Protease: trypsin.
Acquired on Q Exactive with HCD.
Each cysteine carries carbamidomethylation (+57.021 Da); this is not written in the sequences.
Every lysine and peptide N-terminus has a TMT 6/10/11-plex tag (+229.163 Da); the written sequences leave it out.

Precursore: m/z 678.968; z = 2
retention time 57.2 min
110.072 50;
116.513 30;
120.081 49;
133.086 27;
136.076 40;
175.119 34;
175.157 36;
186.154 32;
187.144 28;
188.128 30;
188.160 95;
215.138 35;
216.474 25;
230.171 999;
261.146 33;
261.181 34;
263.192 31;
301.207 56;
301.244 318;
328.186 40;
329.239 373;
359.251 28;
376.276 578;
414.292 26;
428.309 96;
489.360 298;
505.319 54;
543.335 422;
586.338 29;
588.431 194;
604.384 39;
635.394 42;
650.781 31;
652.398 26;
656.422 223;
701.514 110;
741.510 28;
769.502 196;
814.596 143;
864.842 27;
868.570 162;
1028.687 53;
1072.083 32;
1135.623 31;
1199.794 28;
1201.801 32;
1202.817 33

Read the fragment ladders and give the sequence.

From precursor m/z 678.968 and charge 2+, the neutral mass comes to 1355.921 Da.

y series read C-terminus first; origin at water plus a proton (19.018):
y1 376.276: +357.258 = K(+229.16)
y2 489.360: +113.084 = L/I
y3 588.431: +99.071 = V
y4 701.514: +113.083 = L/I
y5 814.596: +113.082 = L/I
y7 1028.687: +214.091 = tentatively D + V, order unknown
Difference between MH+ and the last y ion: 328.24 = V with the terminal +229.16

b ions read from the N-terminal end; the starting point is a proton (1.007):
b1 329.239: +328.232 = V with the terminal +229.16
b2 428.309: +99.070 = V
b3 543.335: +115.026 = D
b4 656.422: +113.087 = L/I
b5 769.502: +113.080 = L/I
b6 868.570: +99.068 = V
MH+ minus water minus the last b ion: 470.35 = tentatively K(+229.16) + L/I, order unknown

The matching sequence is VVDLLVIK, which has a calculated mass of 1355.916 Da. The masses do not tell L from I, so that choice is not read from the ladders.

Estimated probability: 99%
Labelled peaks:
intact tag 230.17
a1 301.24
internal-VDL 328.19
b1 329.24
y1-NH3 359.25
y1 376.28
b2 428.31
y2 489.36
b3 543.34
y3 588.43
b4 656.42
y4 701.51
a5 741.51
b5 769.50
y5 814.60
b6 868.57
y7 1028.69